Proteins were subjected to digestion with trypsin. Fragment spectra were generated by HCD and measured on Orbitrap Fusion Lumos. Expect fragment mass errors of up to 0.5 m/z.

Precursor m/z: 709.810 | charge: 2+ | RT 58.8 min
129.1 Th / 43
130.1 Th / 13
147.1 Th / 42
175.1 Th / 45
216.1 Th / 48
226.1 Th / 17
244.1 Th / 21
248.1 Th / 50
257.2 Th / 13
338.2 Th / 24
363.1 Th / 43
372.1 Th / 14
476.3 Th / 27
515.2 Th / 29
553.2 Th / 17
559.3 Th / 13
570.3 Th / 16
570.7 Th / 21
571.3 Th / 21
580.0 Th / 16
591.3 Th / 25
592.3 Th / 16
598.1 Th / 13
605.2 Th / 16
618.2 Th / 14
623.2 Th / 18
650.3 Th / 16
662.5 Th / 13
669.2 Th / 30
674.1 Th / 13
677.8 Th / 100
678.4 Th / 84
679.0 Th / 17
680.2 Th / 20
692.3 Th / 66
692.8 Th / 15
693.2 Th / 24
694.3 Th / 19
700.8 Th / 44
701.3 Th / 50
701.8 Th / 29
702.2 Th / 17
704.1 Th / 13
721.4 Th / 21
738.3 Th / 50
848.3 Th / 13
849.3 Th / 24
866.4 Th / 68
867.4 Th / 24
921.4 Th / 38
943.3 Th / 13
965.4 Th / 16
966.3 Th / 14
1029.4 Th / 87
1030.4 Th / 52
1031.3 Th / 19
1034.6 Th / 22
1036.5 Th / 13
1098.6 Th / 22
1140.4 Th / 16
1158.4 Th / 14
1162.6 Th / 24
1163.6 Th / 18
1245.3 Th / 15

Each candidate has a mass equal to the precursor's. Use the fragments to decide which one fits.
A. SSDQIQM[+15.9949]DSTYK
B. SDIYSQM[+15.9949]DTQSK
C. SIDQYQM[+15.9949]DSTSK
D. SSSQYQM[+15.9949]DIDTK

D

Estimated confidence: near certain, 99%
Peak assignments:
129.1 → y1-H2O
147.1 → y1 or a2
175.1 → b2
244.1 → b3-H2O
248.1 → y2
363.1 → y3
372.1 → b4-H2O
476.3 → y4
515.2 → y8++
553.2 → b5
591.3 → y5
701.3 → precursor-H2O++
738.3 → y6
849.3 → y7-NH3
866.4 → y7
867.4 → y7 M+1
943.3 → b8
1029.4 → y8
1030.4 → y8 M+1